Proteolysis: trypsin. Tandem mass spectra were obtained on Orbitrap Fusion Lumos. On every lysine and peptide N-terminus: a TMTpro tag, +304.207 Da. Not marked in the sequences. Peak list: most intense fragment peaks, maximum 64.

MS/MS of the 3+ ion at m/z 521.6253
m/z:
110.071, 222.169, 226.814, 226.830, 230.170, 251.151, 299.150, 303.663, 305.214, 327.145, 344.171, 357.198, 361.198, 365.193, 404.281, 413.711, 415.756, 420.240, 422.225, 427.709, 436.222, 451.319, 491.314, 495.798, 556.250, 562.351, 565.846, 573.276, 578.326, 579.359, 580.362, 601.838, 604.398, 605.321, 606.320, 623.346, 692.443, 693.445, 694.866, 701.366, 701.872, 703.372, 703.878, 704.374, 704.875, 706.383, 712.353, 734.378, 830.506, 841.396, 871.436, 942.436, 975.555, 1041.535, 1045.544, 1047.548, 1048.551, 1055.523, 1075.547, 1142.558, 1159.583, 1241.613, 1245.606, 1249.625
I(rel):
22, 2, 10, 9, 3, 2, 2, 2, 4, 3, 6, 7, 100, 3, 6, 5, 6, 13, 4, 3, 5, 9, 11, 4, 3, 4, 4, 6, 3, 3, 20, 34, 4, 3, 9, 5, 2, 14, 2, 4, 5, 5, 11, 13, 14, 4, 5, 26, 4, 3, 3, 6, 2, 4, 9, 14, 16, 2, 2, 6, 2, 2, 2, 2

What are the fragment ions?
361.198 y2, 601.838 b8^2, 491.314 b2, 573.276 y4, 942.436 y7-17, 1142.558 y9-17, 404.281 b1, 344.171 y2-17, 712.353 y5-17, 604.398 b3, 495.798 b6^2, 305.214 cleaved tag, 841.396 y6-17, 365.193 y5^2, 556.250 y4-17, 1159.583 y9, 1055.523 y8-17

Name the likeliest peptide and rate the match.
VSITERPDWR
Match probability: 99%

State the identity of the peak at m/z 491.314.
Peak m/z 491.314 -> b2: the first 2 residues (VS), charge 1+.

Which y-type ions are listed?
y2, y4, y5 and y9.

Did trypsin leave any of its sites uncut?
None.

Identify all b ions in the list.
b1, b2, b3, b6 and b8.